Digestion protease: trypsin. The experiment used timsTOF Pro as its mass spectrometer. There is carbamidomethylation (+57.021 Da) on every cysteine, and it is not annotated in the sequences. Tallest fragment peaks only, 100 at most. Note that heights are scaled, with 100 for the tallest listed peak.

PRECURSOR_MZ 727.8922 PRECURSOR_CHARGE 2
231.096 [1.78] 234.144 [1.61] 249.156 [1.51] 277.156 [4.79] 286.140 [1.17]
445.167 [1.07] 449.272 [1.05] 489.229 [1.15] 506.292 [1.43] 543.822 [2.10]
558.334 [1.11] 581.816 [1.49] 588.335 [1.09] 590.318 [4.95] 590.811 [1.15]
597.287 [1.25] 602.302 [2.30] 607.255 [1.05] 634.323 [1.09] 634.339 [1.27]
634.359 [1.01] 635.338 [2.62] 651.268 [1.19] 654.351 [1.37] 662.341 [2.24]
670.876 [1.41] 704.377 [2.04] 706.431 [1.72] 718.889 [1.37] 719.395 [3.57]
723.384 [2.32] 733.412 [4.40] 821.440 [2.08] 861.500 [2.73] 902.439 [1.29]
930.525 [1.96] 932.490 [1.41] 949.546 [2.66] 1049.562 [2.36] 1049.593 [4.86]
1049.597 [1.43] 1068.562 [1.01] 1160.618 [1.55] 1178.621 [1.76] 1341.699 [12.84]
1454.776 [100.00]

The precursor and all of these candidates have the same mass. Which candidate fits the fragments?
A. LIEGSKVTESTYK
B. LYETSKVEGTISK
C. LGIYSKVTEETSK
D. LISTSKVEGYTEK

B: LYETSKVEGTISK. Totals of matched b and y ions: 1 for A, 9 for B, 2 for C and 3 for D.

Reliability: 0.99
Peak labels: 234.14 = y2 | 249.16 = a2 | 277.16 = b2 | 286.14 = internal VEG | 489.23 = b4-H2O | 634.34 = y6 | 662.34 = y12-H2O++ | 718.89 = parent-H2O++ | 733.41 = y7 | 821.44 = b7 | 861.50 = y8 | 930.53 = y9-H2O | 932.49 = b8-H2O | 1049.59 = y10 | 1160.62 = y11-H2O | 1178.62 = y11 | 1341.70 = y12 | 1454.78 = parent